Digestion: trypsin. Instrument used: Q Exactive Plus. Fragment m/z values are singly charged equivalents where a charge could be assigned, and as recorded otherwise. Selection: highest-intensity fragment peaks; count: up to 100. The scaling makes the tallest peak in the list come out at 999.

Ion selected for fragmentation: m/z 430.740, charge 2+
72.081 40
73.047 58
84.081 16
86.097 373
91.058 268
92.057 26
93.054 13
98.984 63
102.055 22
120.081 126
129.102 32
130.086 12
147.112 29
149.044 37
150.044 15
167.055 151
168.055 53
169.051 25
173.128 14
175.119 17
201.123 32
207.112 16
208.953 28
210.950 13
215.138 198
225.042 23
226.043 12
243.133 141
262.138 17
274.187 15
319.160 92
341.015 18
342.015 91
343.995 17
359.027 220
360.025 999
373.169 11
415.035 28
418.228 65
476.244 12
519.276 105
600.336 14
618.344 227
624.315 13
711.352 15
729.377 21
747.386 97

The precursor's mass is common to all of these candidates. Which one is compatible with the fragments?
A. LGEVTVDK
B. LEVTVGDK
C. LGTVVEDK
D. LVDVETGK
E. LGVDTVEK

Candidate B, LEVTVGDK.

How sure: almost certain, 99%
Assignments: 72.081 (imm(V)), 84.081 (imm(K-NH3)), 86.097 (imm(L/I)), 102.055 (imm(E)), 129.102 (y(1)-H2O), 130.086 (y(1)-NH3), 147.112 (y(1)), 215.138 (a(2)), 243.133 (b(2)), 262.138 (y(2)), 319.160 (y(3)), 373.169 (TVGD internal), 418.228 (y(4)), 519.276 (y(5)), 600.336 (y(6)-H2O), 618.344 (y(6)), 729.377 (y(7)-H2O), 747.386 (y(7))